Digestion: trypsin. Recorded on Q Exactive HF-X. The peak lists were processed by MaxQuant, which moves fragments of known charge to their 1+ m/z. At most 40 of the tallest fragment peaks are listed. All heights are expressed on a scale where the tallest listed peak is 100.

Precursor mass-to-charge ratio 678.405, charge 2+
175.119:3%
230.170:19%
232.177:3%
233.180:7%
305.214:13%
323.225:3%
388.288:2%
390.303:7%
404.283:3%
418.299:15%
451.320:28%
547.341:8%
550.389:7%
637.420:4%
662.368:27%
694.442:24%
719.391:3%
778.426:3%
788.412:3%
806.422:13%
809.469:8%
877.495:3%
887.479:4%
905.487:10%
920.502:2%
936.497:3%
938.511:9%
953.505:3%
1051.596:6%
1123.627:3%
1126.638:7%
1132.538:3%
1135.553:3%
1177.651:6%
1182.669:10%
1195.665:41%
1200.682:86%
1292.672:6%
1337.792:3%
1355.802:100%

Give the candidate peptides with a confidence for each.
(tmtpro)-LEDGSVK(tmtpro) [99%]

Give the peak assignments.
305.21 is whole tag | 390.30 is a1 | 418.30 is b1 | 451.32 is y1 | 547.34 is b2 | 550.39 is y2 | 637.42 is y3 | 662.37 is b3 | 694.44 is y4 | 719.39 is b4 | 778.43 is a5 | 788.41 is b5-H2O | 806.42 is b5 | 809.47 is y5 | 877.50 is a6 | 887.48 is b6-H2O | 905.49 is b6 | 920.50 is y6-H2O | 938.51 is y6 | 1355.80 is prec

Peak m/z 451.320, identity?
Peak at m/z 451.320, assigned y1: the last residue (K), charge 1+.

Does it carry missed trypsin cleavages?
Zero.